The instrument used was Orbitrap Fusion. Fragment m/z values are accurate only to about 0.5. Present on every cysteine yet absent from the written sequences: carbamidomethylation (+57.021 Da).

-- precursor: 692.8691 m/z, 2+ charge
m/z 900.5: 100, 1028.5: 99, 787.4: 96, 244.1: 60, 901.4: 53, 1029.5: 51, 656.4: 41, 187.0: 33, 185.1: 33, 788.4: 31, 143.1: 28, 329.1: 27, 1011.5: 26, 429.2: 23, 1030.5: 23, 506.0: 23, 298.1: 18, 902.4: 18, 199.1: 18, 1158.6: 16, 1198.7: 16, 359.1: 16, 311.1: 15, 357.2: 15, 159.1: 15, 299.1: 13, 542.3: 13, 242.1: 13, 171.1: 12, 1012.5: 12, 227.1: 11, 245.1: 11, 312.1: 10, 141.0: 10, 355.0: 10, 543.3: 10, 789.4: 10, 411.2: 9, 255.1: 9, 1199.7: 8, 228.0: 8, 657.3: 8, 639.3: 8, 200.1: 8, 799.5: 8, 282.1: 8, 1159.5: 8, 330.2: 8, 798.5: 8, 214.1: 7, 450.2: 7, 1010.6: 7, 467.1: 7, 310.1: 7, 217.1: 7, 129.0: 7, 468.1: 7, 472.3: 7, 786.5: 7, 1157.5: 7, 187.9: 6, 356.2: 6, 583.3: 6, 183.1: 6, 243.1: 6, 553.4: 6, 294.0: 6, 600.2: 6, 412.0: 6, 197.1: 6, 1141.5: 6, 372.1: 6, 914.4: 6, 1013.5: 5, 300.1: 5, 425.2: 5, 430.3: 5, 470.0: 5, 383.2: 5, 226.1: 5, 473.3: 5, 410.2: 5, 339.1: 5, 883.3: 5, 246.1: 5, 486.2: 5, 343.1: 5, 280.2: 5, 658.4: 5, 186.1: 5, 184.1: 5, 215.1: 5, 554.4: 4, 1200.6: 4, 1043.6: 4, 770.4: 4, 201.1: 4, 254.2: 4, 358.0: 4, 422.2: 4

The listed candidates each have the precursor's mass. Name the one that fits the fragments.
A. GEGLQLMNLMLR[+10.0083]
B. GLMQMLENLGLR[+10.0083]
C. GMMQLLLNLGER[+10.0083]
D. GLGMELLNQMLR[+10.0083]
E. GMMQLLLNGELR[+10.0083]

(A)

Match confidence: almost certain
Matched peaks: {"159.1": "a2", "185.1": "y1", "187.0": "b2", "226.1": "b3-H2O", "227.1": "b3-NH3", "244.1": "b3", "280.2": "y2-H2O", "298.1": "y2", "329.1": "a4", "339.1": "b4-H2O", "357.2": "b4", "358.0": "b4 13C", "411.2": "y3-H2O", "429.2": "y3", "430.3": "y3 13C", "467.1": "b5-H2O", "542.3": "y4", "639.3": "y5-NH3", "656.4": "y5", "657.3": "y5 13C", "770.4": "y6-NH3", "787.4": "y6", "788.4": "y6 13C", "900.5": "y7", "901.4": "y7 13C", "1011.5": "y8-NH3", "1012.5": "y8-NH3 13C", "1028.5": "y8", "1029.5": "y8 13C", "1141.5": "y9", "1198.7": "y10", "1199.7": "y10 13C", "1200.6": "b11"}